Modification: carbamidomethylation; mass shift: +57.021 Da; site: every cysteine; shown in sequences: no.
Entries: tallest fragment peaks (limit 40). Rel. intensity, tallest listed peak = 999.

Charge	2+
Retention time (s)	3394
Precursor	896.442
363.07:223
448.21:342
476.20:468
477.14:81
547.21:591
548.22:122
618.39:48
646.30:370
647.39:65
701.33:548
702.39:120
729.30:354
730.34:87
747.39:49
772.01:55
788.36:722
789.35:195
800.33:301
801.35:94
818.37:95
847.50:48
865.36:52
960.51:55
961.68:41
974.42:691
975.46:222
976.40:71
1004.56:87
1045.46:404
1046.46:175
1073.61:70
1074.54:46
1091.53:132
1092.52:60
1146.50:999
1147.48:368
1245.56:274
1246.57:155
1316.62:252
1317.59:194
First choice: [Gln->pyro-Glu]-QHNIAVTAWSPLGSGDR (confident, 99%)
Mods: cyclisation to pyroglutamate on the N-terminus
Chemical formula: C78H118N24O25
Monoisotopic mass: 1790.8700 Da
Share of listed intensity explained: 94%
Bond coverage: 8 of 16
Assignments:
- y7, 701.33
- y8, 788.36
- y9, 974.42
- y10, 1045.46
- y11, 1146.50
- y12, 1245.56
- y13, 1316.62
- b3, 363.07
- b4, 476.20
- b5, 547.21
- b6, 646.30
- b7, 747.39
- b8, 818.37
- b9, 1004.56
- b10, 1091.53
- b7-H2O, 729.30
- b8-H2O, 800.33
- b10-H2O, 1073.61
- a4, 448.21
- a6, 618.39
- b4+i, 477.14
- b5+i, 548.22
- b6+i, 647.39
- y7+i, 702.39
- y8+i, 789.35
- y9+i, 975.46
- y10+i, 1046.46
- b10+i, 1092.52
- y11+i, 1147.48
- y12+i, 1246.57
- y13+i, 1317.59

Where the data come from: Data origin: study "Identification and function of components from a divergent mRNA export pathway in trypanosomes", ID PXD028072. The sample was prepared from Trypanosoma cruzi Dm28c. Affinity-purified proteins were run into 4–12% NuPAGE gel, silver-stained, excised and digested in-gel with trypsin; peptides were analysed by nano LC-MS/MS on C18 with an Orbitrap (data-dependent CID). Recorded for this sample: strain: Dm28c; genotype: wild type. The enzyme used for digestion was trypsin. Mass spectrometer: LTQ Orbitrap XL ETD. MS2 resolution: low (0.5 m/z tolerance).